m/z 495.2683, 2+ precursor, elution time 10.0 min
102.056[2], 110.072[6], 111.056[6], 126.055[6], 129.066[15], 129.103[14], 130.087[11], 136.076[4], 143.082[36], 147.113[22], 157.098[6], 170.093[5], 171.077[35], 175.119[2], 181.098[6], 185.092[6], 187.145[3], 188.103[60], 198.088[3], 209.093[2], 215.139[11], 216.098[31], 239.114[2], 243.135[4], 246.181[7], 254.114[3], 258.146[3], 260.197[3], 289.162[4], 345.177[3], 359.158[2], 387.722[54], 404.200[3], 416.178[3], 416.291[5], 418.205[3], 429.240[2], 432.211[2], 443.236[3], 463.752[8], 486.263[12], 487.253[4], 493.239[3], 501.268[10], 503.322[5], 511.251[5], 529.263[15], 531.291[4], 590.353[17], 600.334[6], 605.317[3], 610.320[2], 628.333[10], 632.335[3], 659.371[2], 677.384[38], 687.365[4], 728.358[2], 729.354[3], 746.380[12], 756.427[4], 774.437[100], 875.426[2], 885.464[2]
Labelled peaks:
  147.113 y1
  246.181 y2
  416.291 y4
  503.322 y5
  590.353 y6
  677.384 y7
  774.437 y8
  387.722 y8^2
  216.098 b2
  129.103 y1-H2O
  130.087 y1-NH3
  659.371 y7-H2O
  756.427 y8-H2O
  429.240 y9-H2O^2
  198.088 b2-H2O
  188.103 a2
  486.263 parent-H2O^2
  157.098 internal PS-CO
  185.092 internal PS
  258.146 internal SGL
  345.177 internal SSGL
  359.158 internal PSSS
  416.178 internal PSSSG
  529.263 internal PSSSGL
Best candidate: NTPSSSGLVK (high, 99%)
Modifications: none | Bonds covered: 7 of 9 | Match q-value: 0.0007 | Protein: 60S ribosomal protein L28 (PF3D7_1142500, Q8IHU0)

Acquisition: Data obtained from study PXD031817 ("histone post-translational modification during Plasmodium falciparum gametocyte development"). The sample is from Plasmodium falciparum 3D7. Experimental condition: strain: 3D7; material: gametocytes; extract: acid-extracted histones, in-gel digest. The proteins were cleaved with trypsin. Source instrument: Q Exactive Plus.